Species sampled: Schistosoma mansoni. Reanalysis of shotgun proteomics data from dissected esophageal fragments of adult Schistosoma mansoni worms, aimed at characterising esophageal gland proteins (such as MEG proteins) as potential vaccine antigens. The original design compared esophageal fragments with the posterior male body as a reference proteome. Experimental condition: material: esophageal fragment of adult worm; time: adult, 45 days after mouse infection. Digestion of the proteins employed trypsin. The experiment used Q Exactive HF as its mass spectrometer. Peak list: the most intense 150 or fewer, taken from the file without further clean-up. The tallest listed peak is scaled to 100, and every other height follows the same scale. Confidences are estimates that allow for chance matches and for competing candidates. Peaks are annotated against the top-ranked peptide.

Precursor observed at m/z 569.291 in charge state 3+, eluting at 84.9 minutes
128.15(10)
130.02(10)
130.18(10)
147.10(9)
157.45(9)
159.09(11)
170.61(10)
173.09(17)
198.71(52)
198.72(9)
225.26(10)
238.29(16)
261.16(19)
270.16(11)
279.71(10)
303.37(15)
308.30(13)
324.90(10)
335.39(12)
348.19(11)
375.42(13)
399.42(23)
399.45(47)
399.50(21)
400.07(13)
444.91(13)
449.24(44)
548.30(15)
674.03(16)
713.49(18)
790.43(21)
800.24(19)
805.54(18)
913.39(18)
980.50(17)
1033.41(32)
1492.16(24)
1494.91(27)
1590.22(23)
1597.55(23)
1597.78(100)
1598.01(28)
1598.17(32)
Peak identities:
261.16 → y2 +NK
348.19 → y3 +S
449.24 → y4 +T
548.30 → y5 +V
790.43 → y7 +EL
173.09 → a2
159.09 → imm. W
Possible sequences:
#1 AEWSSLLEELVTSNK (probable, 90%)
Mods: none
Formula: C75H120N18O27
Calculated mass: 1704.8570 Da
Bond coverage: 5 of 14
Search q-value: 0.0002
Stretches of unproven order: A1-E8, E9-L10, N14-K15